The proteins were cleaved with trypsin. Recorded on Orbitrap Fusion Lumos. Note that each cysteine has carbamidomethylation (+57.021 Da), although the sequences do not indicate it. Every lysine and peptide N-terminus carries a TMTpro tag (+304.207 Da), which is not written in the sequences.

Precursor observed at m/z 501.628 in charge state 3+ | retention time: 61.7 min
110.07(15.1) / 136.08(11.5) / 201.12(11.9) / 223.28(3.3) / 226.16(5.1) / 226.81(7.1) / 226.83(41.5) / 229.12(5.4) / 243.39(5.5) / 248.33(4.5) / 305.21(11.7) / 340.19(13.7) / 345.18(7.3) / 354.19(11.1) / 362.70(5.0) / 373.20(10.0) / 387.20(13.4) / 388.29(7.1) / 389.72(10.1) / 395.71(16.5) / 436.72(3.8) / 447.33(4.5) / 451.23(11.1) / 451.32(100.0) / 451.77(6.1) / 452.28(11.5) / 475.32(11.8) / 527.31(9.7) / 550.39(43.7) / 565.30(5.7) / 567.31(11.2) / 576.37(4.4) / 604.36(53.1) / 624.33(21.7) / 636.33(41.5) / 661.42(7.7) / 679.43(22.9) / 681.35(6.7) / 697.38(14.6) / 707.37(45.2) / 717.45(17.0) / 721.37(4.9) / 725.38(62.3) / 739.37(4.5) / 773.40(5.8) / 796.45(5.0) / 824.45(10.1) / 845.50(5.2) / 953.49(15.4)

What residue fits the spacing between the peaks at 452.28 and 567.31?
The separation is 115.03, consistent with aspartate (D) at residue mass 115.03.

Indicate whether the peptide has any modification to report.
No modifications to list.

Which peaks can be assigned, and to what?
201.12,internal-TV
226.16,y1++
229.12,internal-VE
305.21,cleaved tag
451.32,y1+
452.28,b1+
550.39,y2+
567.31,b2+
624.33,b3+
661.42,y3-H2O+
679.43,y3+
697.38,a4+
707.37,b4-H2O+
725.38,b4+
796.45,a5+
824.45,b5+
953.49,b6+

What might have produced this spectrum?
* FDGTVEVK: secure

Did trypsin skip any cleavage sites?
No missed cleavages.